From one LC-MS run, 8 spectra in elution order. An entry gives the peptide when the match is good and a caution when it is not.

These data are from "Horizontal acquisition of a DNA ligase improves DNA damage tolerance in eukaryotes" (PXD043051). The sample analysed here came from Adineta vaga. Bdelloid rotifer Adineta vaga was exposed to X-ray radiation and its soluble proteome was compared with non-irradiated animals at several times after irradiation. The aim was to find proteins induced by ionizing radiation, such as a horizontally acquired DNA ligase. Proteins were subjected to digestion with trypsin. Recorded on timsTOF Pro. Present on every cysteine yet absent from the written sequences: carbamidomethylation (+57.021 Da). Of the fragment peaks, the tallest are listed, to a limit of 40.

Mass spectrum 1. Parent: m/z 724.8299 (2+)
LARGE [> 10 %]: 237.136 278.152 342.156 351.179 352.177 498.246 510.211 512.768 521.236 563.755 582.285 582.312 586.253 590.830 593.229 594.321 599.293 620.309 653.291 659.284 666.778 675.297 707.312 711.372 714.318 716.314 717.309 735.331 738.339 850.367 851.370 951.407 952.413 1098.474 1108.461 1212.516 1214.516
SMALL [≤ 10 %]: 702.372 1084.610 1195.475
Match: VHNFTNDVSEMR (moderate)
Annotated peaks: 237.14 b_2+, 351.18 b_3+, 498.25 b_4+, 563.76 b_10-NH3++, 599.29 b_5+, 666.78 y_11-NH3++, 675.30 y_11++, 716.31 prec-NH3++, 850.37 y_7+, 951.41 y_8+, 952.41 y_8+ 13C, 1098.47 y_9+, 1212.52 y_10+

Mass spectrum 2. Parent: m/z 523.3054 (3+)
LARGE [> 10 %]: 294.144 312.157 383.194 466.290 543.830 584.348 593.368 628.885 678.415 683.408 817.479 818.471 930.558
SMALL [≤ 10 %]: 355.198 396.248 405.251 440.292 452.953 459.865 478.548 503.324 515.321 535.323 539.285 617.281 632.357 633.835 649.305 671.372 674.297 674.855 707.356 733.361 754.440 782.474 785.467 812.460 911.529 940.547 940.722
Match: unidentified

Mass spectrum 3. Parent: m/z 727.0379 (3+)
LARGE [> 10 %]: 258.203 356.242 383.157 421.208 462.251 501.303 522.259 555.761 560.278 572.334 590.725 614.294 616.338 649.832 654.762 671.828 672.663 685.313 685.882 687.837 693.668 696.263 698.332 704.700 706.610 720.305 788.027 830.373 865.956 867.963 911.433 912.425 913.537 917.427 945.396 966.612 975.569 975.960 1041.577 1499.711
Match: YGDLCSLDTIQVDLVPDKK (high)
Annotated peaks: 685.88 y_12++, 696.26 b_6+, 865.96 y_15++, 913.54 y_8+

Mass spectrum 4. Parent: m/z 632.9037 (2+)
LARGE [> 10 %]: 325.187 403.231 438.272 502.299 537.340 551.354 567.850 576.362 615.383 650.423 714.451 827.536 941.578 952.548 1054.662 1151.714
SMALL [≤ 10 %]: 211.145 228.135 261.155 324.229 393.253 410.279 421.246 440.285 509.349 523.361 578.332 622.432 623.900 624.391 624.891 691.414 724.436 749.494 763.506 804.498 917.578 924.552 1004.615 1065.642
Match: none found

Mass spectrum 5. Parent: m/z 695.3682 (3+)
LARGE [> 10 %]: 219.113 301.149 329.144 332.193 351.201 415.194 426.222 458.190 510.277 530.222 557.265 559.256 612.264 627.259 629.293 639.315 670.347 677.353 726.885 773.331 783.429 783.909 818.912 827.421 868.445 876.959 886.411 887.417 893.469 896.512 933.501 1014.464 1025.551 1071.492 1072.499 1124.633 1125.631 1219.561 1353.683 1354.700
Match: unknown

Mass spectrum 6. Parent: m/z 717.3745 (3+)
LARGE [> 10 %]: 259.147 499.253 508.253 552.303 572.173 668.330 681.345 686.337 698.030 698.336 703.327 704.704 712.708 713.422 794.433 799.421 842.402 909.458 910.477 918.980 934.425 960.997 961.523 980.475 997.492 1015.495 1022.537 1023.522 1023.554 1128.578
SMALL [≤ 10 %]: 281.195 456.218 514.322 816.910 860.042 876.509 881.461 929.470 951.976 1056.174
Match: unassigned

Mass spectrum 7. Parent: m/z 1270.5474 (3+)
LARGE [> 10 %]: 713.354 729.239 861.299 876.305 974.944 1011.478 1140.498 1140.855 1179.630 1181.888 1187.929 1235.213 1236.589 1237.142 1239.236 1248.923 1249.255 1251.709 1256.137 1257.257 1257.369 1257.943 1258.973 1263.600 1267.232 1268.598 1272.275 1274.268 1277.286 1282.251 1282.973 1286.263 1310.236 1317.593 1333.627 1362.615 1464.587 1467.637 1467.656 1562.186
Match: unknown

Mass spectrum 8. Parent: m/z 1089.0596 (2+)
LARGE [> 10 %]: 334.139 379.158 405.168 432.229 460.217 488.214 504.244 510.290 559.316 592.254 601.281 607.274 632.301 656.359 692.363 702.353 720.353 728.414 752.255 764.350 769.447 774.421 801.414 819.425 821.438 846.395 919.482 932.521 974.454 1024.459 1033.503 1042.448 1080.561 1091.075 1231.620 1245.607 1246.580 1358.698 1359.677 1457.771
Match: unassigned